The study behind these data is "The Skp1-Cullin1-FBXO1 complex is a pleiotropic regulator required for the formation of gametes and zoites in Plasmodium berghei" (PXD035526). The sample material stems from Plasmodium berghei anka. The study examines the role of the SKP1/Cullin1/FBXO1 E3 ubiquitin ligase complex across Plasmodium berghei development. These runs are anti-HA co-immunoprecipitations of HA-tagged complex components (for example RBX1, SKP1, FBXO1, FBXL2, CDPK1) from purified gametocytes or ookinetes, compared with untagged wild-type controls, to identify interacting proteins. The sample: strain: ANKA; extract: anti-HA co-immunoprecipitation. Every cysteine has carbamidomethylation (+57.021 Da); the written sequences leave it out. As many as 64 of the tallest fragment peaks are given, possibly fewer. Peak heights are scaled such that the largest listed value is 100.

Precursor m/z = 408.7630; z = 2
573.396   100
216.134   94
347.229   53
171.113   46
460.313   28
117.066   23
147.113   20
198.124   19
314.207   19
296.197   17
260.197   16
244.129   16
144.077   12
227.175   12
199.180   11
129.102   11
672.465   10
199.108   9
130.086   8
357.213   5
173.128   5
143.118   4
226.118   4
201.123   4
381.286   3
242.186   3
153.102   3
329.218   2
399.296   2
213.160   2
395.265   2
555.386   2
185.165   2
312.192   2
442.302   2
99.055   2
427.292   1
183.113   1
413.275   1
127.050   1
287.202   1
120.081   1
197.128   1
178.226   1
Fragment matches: 573.40 is y5 | 216.13 is a2 | 347.23 is y3 | 460.31 is y4 | 147.11 is y1 | 314.21 is internal-IIS | 296.20 is internal-IIS-H2O | 260.20 is y2 | 244.13 is b2 | 227.18 is internal-II | 199.18 is internal-II-CO | 129.10 is y1-H2O | 130.09 is y1-NH3 | 357.21 is b3 | 173.13 is internal-IS-CO | 226.12 is b2-H2O | 201.12 is internal-IS | 242.19 is y2-H2O | 329.22 is a3 | 555.39 is y5-H2O | 442.30 is y4-H2O | 427.29 is internal-IISL | 183.11 is internal-IS-H2O | 287.20 is y5²⁺
Putative IDs:
  N(+0.98)KIISLK: firm
Mods: deamidation on N1 | Molecular formula: C37H69N9O11 | Error: -0.3 ppm | Intensity explained: 75% | Backbone bonds with an ion: 5 of 6 | Order not shown by the fragments: N1-K2